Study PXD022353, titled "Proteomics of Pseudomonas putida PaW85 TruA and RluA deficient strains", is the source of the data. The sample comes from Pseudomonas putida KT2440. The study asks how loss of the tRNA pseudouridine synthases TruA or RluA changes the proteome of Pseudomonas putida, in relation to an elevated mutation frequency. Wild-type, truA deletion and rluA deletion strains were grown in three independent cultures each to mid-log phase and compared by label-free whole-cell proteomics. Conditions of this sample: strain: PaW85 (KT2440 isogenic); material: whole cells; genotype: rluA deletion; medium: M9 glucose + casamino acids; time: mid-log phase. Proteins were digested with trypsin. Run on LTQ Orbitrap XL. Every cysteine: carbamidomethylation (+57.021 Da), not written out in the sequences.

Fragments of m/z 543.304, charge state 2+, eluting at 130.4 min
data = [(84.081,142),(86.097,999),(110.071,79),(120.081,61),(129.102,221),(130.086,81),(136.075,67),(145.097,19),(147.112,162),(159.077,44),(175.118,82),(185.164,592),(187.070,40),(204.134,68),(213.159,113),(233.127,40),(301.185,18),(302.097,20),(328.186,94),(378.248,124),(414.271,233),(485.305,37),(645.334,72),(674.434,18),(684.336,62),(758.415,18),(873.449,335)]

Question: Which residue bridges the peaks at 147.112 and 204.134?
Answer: The spacing of 57.022 matches glycine (G), whose residue mass is 57.021.

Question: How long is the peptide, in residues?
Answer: It contains 10 residues.

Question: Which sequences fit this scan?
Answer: {"VIDLCAPIGK": "almost certain, 99%"}

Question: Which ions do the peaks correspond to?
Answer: y1 147.112 | y2 204.134 | y4 414.271 | y5 485.305 | y6 645.334 | y7 758.415 | y8 873.449 | b2 213.159 | b3 328.186 | y1-H2O 129.102 | y1-NH3 130.086 | a2 185.164 | imm K-NH3 84.081 | imm L/I 86.097

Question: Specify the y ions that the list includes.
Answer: y1, y2, y4, y5, y6, y7 and y8.

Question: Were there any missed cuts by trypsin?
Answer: None.

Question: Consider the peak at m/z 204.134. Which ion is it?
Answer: m/z 204.134 is identified as y2, representing the last 2 residues (GK), charge 1+.

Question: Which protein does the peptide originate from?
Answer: Transcription termination factor Rho (rho, Q88CG7), residues 161 to 170.